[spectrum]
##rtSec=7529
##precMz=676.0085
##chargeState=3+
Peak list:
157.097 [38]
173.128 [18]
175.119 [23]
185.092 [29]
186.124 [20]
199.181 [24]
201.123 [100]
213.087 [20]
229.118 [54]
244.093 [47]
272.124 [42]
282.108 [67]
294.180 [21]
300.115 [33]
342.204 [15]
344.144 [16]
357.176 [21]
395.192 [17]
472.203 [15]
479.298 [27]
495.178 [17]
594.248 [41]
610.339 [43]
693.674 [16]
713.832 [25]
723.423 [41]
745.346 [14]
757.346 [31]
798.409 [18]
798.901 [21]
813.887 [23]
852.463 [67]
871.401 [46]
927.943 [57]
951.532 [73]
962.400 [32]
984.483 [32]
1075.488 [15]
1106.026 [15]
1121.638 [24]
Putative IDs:
1) DPSIQGFC(+57.02)GIVEIMK(+57.02)FK (confidence 0.85)
Formula: C91H144N22O26S2 | Theoretical neutral mass: 2025.0064 Da | Mass error: -1.3 ppm | Matched intensity: 61% | Bonds covered: 11 of 16 | Taxon: Nematostella vectensis | Precursor neutral mass: 2025.004 Da | Order taken from the database: D1-P2, I4-F7, F16-K17
Peaks accounted for: 173.128 (int(SI-CO)), 185.092 (a2), 201.123 (int(SI)), 213.087 (b2), 229.118 (int(VE)), 272.124 (a3), 282.108 (b3-H2O), 294.180 (y2), 300.115 (b3), 342.204 (int(IVE)), 395.192 (b4-H2O), 479.298 (y3), 610.339 (y4), 723.423 (y5), 745.346 (b7), 798.409 (y13-H2O(2+)), 798.901 (y13-NH3(2+)), 852.463 (y6), 951.532 (y7), 962.400 (b9), 1075.488 (b10), 1121.638 (y9)

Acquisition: Sample organism: Nematostella vectensis. Proteins were digested with trypsin. Acquisition details: instrument Q Exactive, fragmentation HCD.